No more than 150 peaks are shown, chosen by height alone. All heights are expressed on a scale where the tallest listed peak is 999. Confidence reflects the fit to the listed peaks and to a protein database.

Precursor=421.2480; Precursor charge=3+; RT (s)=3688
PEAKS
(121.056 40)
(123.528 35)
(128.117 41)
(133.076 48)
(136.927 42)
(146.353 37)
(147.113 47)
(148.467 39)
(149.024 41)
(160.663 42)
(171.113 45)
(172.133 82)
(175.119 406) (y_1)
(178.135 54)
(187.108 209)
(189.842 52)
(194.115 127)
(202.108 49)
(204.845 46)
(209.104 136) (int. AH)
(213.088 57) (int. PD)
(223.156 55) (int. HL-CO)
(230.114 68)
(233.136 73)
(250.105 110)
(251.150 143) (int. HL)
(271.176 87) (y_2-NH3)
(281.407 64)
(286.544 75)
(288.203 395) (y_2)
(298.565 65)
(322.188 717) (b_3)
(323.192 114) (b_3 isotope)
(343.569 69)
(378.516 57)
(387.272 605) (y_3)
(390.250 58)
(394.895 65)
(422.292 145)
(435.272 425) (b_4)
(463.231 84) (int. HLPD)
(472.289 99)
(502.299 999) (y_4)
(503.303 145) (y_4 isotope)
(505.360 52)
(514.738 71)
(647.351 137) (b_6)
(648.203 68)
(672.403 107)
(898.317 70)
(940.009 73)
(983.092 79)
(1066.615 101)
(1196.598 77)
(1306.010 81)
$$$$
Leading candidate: LAHLPDLDVIR - 0.98
Modified residues: none
Intensity explained: 62%
Bond coverage: 7 of 10
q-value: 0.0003
Source protein: Light-independent protochlorophyllide reductase iron-sulfur ATP-binding protein (bchL, A0A2K8UIM6)
Location: 237-247
Species: Candidatus Thiodictyon
Observed mass: 1260.722 Da
Stretches of unproven order: L1-H3, P5-D6

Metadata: The sample was prepared from Candidatus Thiodictyon syntrophicum str. Cad16. Digestion protease: trypsin. Acquisition details: instrument Q Exactive, fragmentation HCD.